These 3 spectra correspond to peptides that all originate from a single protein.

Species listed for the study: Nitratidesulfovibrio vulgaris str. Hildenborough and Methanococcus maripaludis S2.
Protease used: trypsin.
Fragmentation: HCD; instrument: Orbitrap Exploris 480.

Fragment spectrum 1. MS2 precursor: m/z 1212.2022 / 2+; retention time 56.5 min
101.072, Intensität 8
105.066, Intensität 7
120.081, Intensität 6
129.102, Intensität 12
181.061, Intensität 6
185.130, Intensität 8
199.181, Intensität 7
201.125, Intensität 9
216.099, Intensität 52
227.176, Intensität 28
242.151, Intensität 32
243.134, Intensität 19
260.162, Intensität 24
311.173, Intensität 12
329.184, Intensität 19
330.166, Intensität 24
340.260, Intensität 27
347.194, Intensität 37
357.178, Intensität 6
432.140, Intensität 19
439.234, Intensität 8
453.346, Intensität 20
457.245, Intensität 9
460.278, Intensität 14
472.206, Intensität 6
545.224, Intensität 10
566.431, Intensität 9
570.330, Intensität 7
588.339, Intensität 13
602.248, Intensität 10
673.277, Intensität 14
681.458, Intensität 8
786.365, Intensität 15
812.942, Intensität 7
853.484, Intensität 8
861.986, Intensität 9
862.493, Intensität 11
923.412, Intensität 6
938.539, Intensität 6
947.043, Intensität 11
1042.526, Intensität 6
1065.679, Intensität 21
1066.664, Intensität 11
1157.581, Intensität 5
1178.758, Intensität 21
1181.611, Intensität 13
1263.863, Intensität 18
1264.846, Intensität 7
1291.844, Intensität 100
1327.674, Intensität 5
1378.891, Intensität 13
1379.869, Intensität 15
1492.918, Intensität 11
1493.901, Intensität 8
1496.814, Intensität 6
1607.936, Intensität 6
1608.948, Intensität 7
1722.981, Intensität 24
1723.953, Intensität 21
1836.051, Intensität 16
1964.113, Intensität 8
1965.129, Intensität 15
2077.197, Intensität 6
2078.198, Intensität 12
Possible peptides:
  LLILLDLDRLLSNDDIGAISQL 99%
Labelled peaks: 101.072 (immonium Q) | 185.130 (internal AI) | 199.181 (a2) | 201.125 (internal LS) | 216.099 (internal SQ) | 227.176 (b2) | 242.151 (y2-H2O) | 243.134 (y2-NH3) | 260.162 (y2) | 329.184 (y3-H2O) | 330.166 (y3-NH3) | 340.260 (b3) | 347.194 (y3) | 357.178 (internal DIGA) | 432.140 (internal SNDD) | 453.346 (b4) | 460.278 (y4) | 566.431 (b5) | 570.330 (y6-H2O) | 588.339 (y6) | 681.458 (b6) | 853.484 (b15-NH3^2) | 861.986 (b15^2) | 862.493 (b15^2 iso1) | 938.539 (b17-NH3^2) | 947.043 (b17^2) | 1065.679 (b9) | 1178.758 (b10) | 1291.844 (b11) | 1378.891 (b12) | 1492.918 (b13) | 1496.814 (y14-H2O) | 1607.936 (b14) | 1608.948 (b14 iso1) | 1722.981 (b15) | 1836.051 (b16) | 1964.113 (b18) | 1965.129 (b18 iso1) | 2077.197 (b19) | 2078.198 (b19 iso1)

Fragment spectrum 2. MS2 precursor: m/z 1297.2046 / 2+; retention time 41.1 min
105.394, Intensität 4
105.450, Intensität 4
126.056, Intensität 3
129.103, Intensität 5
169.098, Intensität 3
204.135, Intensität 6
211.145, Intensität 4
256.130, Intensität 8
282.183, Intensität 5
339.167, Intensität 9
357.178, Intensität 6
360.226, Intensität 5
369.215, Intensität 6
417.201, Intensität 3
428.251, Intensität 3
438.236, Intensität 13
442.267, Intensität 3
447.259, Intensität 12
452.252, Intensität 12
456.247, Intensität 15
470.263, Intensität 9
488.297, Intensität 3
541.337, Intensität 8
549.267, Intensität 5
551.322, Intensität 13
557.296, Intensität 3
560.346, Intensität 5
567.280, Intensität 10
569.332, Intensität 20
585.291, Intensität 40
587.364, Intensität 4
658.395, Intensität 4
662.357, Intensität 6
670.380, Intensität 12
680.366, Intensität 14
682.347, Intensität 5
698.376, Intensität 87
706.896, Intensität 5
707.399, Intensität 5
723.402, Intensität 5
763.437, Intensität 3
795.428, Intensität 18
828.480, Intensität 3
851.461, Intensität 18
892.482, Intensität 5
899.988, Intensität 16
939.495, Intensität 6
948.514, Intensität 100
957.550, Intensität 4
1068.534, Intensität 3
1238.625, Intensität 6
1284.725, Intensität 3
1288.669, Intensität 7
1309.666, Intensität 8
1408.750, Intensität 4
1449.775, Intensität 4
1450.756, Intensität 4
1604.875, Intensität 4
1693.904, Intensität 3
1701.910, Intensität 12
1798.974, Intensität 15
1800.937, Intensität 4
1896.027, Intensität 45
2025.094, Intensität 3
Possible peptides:
  IPASTVEPPPPVVAGLESEYISGVGK 99%
Labelled peaks: 129.103 (y1-H2O) | 169.098 (internal PA) | 204.135 (y2) | 211.145 (b2) | 256.130 (internal PAS) | 282.183 (b3) | 357.178 (internal PAST) | 360.226 (y4) | 369.215 (b4) | 417.201 (internal STVE) | 442.267 (a5) | 447.259 (y5) | 452.252 (b5-H2O) | 456.247 (internal PASTV) | 470.263 (b5) | 541.337 (a6) | 551.322 (b6-H2O) | 560.346 (y6) | 569.332 (b6) | 585.291 (internal PASTVE) | 670.380 (a7) | 680.366 (b7-H2O) | 698.376 (b7) | 723.402 (y7) | 795.428 (b8) | 851.461 (y17^2) | 892.482 (b9) | 899.988 (y18^2) | 948.514 (y19^2) | 1068.534 (y10) | 1238.625 (y12) | 1284.725 (b13) | 1309.666 (y13) | 1408.750 (y14) | 1604.875 (y16) | 1701.910 (y17) | 1798.974 (y18) | 1896.027 (y19)

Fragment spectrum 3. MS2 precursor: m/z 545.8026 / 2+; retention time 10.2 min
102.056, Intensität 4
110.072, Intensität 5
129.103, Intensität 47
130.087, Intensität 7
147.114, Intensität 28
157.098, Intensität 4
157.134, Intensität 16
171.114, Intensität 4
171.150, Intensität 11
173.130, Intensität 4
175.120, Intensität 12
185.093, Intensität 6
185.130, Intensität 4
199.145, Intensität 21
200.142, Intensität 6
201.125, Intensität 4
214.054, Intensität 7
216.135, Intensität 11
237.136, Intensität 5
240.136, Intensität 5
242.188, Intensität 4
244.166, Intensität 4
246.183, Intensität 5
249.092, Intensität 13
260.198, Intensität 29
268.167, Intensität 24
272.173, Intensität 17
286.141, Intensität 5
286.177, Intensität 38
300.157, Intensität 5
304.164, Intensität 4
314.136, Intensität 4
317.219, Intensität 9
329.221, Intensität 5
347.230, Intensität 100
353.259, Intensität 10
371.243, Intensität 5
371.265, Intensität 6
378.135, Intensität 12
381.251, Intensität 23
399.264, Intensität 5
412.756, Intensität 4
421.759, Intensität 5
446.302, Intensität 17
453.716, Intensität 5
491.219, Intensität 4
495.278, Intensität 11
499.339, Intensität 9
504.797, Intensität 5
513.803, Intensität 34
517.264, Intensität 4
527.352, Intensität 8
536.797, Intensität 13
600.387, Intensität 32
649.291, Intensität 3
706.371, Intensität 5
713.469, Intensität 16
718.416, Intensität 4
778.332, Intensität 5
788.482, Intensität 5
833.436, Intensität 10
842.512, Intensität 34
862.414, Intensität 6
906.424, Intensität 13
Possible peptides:
  TM(ox)EITKVPR 99%
Labelled peaks: 102.056 (immonium E) | 175.120 (y1) | 185.093 (b2-CH4SO) | 249.092 (b2) | 272.173 (y2) | 314.136 (b3-CH4SO) | 329.221 (internal TKV) | 371.243 (y3) | 378.135 (b3) | 412.756 (y7-H2O^2) | 421.759 (y7^2) | 491.219 (b4) | 495.278 (y8^2) | 499.339 (y4) | 513.803 (parent-CH4SO^2) | 536.797 (parent-H2O^2) | 600.387 (y5) | 713.469 (y6) | 842.512 (y7)

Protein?
Chemotaxis protein CheW (cheW-2, Q72AT6, Nitratidesulfovibrio vulgaris).

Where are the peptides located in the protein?
TMEITKVPR (38-46), IPASTVEPPPPVVAGLESEYISGVGK (107-132), LLILLDLDRLLSNDDIGAISQL (137-158).

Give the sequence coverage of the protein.
57 of 158 residues covered (36%).